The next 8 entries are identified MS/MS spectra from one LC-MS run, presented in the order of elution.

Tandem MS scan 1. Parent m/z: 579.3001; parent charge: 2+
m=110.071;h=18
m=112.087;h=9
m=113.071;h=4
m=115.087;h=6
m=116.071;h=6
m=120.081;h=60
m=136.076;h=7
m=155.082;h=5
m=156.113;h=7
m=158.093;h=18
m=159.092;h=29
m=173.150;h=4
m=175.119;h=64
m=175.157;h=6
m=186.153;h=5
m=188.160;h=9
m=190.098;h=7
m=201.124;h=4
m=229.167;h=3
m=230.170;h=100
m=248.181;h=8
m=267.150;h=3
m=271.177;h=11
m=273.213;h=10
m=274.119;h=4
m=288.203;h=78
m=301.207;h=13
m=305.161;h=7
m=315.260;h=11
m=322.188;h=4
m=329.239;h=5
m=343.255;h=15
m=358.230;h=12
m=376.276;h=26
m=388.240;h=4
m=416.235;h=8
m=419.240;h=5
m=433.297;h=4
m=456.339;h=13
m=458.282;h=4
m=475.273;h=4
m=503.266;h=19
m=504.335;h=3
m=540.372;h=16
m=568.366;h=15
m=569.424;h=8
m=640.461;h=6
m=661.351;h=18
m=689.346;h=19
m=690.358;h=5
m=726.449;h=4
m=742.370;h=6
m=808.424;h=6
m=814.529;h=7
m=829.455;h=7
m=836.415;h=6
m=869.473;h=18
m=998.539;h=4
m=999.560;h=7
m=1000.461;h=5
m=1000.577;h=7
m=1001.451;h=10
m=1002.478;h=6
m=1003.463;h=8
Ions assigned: 175.119: y1 +R, 322.188: y2 +F, 742.370: y5 +SWF, 416.235: b2 +[TMT6plex]-GE, 503.266: b3 +S, 689.346: b4 +W, 836.415: b5 +F, 158.093: y1-NH3, 305.161: y2-NH3, 388.240: a2, 475.273: a3, 661.351: a4, 808.424: a5, 112.087: R-NH3 immonium, 120.081: F immonium, 159.092: W immonium, 230.170: tag ion
Likeliest peptide: [TMT6plex]-GESWFFR
Match probability: 98%
Other possibilities: none
Precursor mass error: -1.0 ppm; Taxon: Homo sapiens

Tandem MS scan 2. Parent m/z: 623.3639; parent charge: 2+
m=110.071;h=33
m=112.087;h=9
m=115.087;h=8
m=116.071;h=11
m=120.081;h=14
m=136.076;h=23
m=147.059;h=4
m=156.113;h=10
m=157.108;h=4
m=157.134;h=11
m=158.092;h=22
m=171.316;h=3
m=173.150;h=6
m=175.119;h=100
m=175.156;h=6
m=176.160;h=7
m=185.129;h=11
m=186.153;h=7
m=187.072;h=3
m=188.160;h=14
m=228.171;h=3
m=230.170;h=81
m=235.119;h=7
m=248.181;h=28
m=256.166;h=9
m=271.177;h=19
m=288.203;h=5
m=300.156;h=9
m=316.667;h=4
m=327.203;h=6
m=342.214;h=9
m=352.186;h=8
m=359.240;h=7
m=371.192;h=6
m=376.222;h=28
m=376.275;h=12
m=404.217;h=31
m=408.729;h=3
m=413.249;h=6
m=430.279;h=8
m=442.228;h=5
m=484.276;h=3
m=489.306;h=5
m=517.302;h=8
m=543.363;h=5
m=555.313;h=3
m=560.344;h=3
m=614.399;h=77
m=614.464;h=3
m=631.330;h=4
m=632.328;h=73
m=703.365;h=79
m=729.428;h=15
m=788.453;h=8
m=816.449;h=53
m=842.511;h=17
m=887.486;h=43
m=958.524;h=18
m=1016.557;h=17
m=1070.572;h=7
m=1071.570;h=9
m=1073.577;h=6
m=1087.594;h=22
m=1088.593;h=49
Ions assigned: 175.119: y1 +R, 288.203: y2 +L, 359.240: y3 +A, 430.279: y4 +A, 543.363: y5 +L, 614.399: y6 +A, 729.428: y7 +D, 842.511: y8 +L, 404.217: b1 +[+229.1629]-C[+71.0371], 517.302: b2 +L, 632.328: b3 +D, 703.365: b4 +A, 816.449: b5 +L, 887.486: b6 +A, 958.524: b7 +A, 157.108: y1-H2O, 158.092: y1-NH3, 271.177: y2-NH3, 342.214: y3-NH3, 413.249: y4-NH3, 376.222: a1, 489.306: a2, 788.453: a5, 157.134: internal AL-CO, 185.129: internal AL, 187.072: internal DA, 256.166: internal ALA, 300.156: internal LDA, 327.203: internal ALAA, 371.192: internal DALA, 112.087: R-NH3 immonium, 230.170: tag ion
Likeliest peptide: [+229.1629]-C[+71.0371]LDALAALR
Match probability: 90%
Other possibilities: none
Taxon: Homo sapiens

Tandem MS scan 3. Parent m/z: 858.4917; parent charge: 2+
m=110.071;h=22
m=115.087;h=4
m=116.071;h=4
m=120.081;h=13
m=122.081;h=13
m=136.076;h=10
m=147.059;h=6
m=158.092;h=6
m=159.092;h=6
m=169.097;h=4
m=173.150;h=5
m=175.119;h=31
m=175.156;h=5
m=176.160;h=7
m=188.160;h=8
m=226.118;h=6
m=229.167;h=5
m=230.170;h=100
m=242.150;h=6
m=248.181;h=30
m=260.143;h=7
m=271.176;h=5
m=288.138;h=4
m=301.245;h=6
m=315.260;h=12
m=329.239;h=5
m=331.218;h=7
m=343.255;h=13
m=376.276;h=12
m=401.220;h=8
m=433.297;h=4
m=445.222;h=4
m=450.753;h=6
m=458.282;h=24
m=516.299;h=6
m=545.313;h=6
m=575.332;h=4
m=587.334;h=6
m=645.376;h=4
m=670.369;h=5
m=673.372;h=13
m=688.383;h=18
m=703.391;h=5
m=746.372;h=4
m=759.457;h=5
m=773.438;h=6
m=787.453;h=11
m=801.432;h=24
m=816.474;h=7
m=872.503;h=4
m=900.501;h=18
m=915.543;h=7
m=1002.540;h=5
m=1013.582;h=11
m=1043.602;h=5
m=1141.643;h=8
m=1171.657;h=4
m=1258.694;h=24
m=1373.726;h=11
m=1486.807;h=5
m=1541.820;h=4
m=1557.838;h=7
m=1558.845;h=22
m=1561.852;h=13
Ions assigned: 175.119: y1 +R, 575.332: y4 +LC[+71.0371]L, 703.391: y5 +Q, 816.474: y6 +L, 915.543: y7 +V, 1043.602: y8 +Q, 1171.657: y9 +Q, 1258.694: y10 +S, 1373.726: y11 +D, 343.255: b1 +[+229.1629]-L, 458.282: b2 +D, 545.313: b3 +S, 673.372: b4 +Q, 801.432: b5 +Q, 900.501: b6 +V, 1013.582: b7 +L, 1141.643: b8 +Q, 158.092: y1-NH3, 271.176: y2-NH3, 445.222: y3-NH3, 315.260: a1, 645.376: a4, 773.438: a5, 872.503: a6, 401.220: internal LC[+71.0371]L, 230.170: tag ion
Likeliest peptide: [+229.1629]-LDSQQVLQLC[+71.0371]LR
Match probability: 90%
Other possibilities: none
Taxon: Homo sapiens

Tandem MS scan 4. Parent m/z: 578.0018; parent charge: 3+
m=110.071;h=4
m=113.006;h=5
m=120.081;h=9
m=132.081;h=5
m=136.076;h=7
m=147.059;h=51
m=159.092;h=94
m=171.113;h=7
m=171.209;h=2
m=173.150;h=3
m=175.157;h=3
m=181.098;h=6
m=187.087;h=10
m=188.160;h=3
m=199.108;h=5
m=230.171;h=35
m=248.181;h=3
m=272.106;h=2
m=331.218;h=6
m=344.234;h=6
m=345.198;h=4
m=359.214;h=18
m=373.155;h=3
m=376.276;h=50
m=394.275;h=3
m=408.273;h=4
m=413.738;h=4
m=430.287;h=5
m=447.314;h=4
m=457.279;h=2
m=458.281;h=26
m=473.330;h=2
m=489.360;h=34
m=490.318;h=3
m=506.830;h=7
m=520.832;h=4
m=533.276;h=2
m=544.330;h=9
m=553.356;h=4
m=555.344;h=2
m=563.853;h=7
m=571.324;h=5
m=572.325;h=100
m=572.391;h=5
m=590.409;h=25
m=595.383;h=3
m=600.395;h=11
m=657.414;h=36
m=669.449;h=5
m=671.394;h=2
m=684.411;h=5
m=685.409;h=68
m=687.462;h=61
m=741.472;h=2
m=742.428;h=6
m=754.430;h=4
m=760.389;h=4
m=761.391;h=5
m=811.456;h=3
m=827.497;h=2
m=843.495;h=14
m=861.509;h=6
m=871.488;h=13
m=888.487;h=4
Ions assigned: 376.276: y1 +K[+229.1629], 489.360: y2 +L, 590.409: y3 +T, 687.462: y4 +P, 344.234: y4 2+, 861.509: y5 +C[+71.0371], 359.214: b1 +[+229.1629]-E, 458.281: b2 +V, 572.325: b3 +N, 685.409: b4 +L, 871.488: b5 +W, 669.449: y4-H2O, 843.495: y5-H2O, 331.218: a1, 430.287: a2, 544.330: a3, 657.414: a4, 171.113: internal PT-CO, 181.098: internal PT-H2O, 199.108: internal PT, 272.106: internal C[+71.0371]P, 373.155: internal C[+71.0371]PT, 159.092: W immonium, 230.171: tag ion
Likeliest peptide: [+229.1629]-EVNLWC[+71.0371]PTLK[+229.1629]
Match probability: 90%
Other possibilities: none
Taxon: Homo sapiens

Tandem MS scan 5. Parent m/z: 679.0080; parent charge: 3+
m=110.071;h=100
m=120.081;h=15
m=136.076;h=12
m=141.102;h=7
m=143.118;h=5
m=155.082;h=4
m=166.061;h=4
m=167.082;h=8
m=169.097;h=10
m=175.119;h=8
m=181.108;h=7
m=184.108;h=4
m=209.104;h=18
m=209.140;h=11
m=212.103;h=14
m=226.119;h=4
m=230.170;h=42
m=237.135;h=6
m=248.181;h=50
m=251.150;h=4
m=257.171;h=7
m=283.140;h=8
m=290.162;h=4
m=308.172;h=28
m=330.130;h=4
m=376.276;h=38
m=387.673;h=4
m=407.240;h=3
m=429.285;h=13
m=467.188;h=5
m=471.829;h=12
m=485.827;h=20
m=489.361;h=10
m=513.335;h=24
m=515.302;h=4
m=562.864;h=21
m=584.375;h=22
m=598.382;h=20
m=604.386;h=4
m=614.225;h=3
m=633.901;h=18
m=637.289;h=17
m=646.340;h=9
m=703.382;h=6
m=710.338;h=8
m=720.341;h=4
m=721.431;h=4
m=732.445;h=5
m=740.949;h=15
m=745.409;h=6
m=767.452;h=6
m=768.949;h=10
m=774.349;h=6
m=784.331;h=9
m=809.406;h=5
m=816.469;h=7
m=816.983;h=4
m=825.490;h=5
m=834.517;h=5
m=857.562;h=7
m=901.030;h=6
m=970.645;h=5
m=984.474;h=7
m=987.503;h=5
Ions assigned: 175.119: y1 +R, 387.673: y6 2+, 984.474: y8 +PL, 710.338: b4, 809.406: b5 +V, 646.340: b4-CH4SO, 745.409: b5-CH4SO, 110.071: H immonium, 120.081: F immonium, 230.170: tag ion
Likeliest peptide: [TMT6plex]-GM[Oxidation]FEVLEPLHAMMER
Match probability: 90%
Other possibilities: none
Precursor mass error: +4.0 ppm; Taxon: Homo sapiens

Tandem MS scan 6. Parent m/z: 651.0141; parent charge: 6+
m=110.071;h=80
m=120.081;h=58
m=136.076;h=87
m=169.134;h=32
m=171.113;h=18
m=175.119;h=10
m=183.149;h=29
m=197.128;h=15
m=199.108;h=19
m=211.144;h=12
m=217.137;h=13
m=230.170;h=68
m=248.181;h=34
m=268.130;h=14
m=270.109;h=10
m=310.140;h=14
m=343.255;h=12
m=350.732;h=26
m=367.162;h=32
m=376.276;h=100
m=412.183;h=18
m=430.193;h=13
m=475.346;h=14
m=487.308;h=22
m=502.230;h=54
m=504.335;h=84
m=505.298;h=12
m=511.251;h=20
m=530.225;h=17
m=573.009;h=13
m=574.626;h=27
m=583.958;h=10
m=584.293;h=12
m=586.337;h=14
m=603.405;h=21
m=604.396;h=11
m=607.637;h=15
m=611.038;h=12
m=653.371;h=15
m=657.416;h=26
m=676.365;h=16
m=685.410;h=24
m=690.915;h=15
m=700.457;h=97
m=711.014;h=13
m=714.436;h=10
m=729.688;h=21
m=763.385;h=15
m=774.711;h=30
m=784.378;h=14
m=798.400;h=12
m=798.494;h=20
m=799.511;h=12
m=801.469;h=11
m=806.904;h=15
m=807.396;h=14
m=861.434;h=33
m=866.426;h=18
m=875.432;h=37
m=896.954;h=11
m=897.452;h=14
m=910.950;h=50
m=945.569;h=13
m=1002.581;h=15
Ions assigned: 376.276: y1 +K[+229.1629], 504.335: y2 +Q, 603.405: y3 +V, 700.457: y4 +P, 350.732: y4 2+, 343.255: b1 +[+229.1629]-L, 586.337: b3 +EN, 685.410: b4 +V, 798.494: b5 +L, 945.569: b6 +F, 1002.581: b7 +G, 676.365: b10 2+ +PHD, 763.385: b11 2+ +C[+71.0371], 806.904: b12 2+ +S, 875.432: b13 2+ +H, 583.958: b13 3+, 910.950: b14 2+ +A, 607.637: b14 3+, 729.688: b18 3+, 487.308: y2-NH3, 866.426: b13-H2O 2+, 657.416: a4, 169.134: internal VP-CO, 171.113: internal PT-CO, 183.149: internal PI-CO, 197.128: internal VP, 199.108: internal PT, 211.144: internal PI, 270.109: internal PDG, 310.140: internal PPD, 367.162: internal PPDG, 430.193: internal PTSGS, 530.225: internal PPDGY, 110.071: H immonium, 120.081: F immonium, 136.076: Y immonium, 230.170: tag ion, 584.293: b13 3+ iso1
Likeliest peptide: [+229.1629]-LENVLFGPHDC[+71.0371]SHAPPDGYPIIPTSGSVPVQK[+229.1629]
Match probability: 90%
Other possibilities: none
Taxon: Homo sapiens

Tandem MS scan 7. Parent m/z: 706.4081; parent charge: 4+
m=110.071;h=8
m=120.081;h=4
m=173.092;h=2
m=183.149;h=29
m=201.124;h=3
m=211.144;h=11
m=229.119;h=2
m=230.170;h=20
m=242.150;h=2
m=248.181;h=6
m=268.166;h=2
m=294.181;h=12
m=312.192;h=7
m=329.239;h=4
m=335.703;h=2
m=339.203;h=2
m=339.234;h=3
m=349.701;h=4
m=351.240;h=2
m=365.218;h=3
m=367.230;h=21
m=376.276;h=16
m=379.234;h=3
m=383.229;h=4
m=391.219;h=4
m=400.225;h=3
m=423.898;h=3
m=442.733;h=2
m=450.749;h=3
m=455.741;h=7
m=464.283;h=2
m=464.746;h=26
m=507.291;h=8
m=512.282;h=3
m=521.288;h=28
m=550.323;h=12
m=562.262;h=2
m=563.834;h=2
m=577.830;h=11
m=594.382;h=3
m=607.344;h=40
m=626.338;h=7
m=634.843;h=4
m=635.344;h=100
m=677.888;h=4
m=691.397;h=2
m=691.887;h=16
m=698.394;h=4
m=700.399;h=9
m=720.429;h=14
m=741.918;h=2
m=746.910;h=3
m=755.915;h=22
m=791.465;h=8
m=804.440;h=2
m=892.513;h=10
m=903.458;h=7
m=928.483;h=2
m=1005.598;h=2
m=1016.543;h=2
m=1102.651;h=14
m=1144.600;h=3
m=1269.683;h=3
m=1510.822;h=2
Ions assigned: 376.276: y1 +K[+229.1629], 550.323: y2 +C[+71.0371], 607.344: y3 +G, 720.429: y4 +L, 791.465: y5 +A, 892.513: y6 +T, 1005.598: y7 +I, 1102.651: y8 +P, 367.230: b1 +[+229.1629]-H, 464.283: b2 +P, 698.394: b4 +PH, 349.701: b4 2+, 400.225: b5 2+ +T, 928.483: b6 +E, 464.746: b6 2+, 521.288: b7 2+ +L, 577.830: b8 2+ +L, 1269.683: b9 +D, 635.344: b9 2+, 423.898: b9 3+, 691.887: b10 2+ +L, 1510.822: b11 +Q, 755.915: b11 2+, 804.440: b12 2+ +P, 391.219: b5-H2O 2+, 455.741: b6-H2O 2+, 512.282: b7-H2O 2+, 626.338: b9-H2O 2+, 746.910: b11-H2O 2+, 339.234: a1, 173.092: internal TA, 183.149: internal PL-CO, 201.124: internal LD-CO, 211.144: internal PL, 229.119: internal LD, 242.150: internal LQ, 294.181: internal PIT-H2O, 312.192: internal PIT, 339.203: internal LQP, 383.229: internal PITA, 562.262: internal PPHTE, 110.071: H immonium, 230.170: tag ion
Likeliest peptide: [+229.1629]-HPPHTELLDLQPLPITALGC[+71.0371]K[+229.1629]
Match probability: 90%
Other possibilities: none
Taxon: Homo sapiens

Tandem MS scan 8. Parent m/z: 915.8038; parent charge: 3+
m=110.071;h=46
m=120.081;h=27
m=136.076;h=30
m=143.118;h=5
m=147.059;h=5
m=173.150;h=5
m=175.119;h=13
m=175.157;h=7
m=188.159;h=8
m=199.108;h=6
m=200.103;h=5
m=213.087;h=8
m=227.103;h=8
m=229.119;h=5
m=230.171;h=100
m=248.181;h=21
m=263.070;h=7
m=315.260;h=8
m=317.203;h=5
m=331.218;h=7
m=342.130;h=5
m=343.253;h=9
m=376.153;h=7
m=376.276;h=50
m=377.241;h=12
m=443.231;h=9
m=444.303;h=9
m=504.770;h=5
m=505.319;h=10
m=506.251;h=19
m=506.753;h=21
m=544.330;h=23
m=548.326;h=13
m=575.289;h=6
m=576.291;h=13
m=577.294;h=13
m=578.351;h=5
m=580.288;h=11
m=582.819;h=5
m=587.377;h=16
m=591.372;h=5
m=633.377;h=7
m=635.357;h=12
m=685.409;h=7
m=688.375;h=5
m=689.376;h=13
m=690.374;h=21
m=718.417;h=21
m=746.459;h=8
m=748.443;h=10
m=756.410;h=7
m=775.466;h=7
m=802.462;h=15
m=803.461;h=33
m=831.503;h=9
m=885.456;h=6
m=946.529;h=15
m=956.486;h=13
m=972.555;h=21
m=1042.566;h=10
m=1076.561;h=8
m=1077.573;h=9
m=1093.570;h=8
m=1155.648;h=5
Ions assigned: 376.276: y1 +K[+229.1629], 505.319: y2 +E, 633.377: y3 +Q, 746.459: y4 +L, 972.555: y6 +PE, 377.241: b1 +[+229.1629]-F, 587.377: b3 +PL, 718.417: b4 +M, 831.503: b5 +L, 946.529: b6 +D, 1093.570: b7 +M[+15.9949], 376.153: internal LDM[+15.9949], 120.081: F immonium, 136.076: Y immonium, 230.171: tag ion
Likeliest peptide: [+229.1629]-FPLMLDM[+15.9949]YELC[+71.0371]TPELQEK[+229.1629]
Match probability: 90%
Other possibilities: none
Taxon: Homo sapiens

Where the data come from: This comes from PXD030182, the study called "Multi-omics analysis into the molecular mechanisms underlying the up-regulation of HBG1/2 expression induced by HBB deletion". The sample was obtained from Homo sapiens. The study asks how homozygous knockout of HBB in the human erythroid progenitor cell line HUDEP2 leads to up-regulation of HBG1/2 (fetal globin). Wild-type and HBB-knockout cells (three biological replicates each) were compared by ATAC-seq, RNA-seq, TMT-labelled proteomics and TiO2-enriched phosphoproteomics. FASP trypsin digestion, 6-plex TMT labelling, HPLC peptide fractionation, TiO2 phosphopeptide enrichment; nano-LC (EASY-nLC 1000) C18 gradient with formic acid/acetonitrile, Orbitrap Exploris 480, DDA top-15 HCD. Sample conditions: strain: HUDEP2; material: cells; mixed conditions: wild type and HBB knockout. Enzyme used for proteolysis: trypsin. Fragmentation | HCD.